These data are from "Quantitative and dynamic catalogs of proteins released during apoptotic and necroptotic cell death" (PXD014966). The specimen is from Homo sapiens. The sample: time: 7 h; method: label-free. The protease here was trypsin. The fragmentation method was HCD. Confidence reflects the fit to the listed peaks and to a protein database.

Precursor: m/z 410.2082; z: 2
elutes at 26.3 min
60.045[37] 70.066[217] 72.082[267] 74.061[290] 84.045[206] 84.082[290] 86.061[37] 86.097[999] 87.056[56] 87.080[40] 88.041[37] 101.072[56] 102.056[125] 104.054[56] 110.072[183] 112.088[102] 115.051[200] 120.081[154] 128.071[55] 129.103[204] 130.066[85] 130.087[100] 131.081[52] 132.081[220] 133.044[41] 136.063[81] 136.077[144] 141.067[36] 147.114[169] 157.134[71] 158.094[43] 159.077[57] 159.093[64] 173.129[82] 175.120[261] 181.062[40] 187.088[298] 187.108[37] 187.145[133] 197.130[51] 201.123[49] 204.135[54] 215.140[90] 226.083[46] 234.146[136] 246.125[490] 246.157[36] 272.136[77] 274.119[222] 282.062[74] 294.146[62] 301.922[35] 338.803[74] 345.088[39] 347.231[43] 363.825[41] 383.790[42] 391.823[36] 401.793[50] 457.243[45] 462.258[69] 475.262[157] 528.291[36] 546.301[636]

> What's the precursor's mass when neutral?
818.402 Da. Working: subtract the proton mass 1.00728 from the m/z, then multiply by 2.

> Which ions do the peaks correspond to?
175.120 is y1 | 475.262 is y4 | 546.301 is y5 | 274.119 is b2 | 158.094 is y1-NH3 | 272.136 is y2-NH3 | 457.243 is y4-H2O | 528.291 is y5-H2O | 60.045 is a1 | 246.125 is a2 | 72.082 is imm V | 87.056 is imm N | 112.088 is imm R-NH3 | 159.093 is imm W

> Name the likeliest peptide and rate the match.
SWASVNR (90%)

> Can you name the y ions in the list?
y1, y4 and y5.

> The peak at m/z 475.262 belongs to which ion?
The peak at m/z 475.262 is y4: the last 4 residues (SVNR), charge 1+.

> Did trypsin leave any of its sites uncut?
Zero missed sites.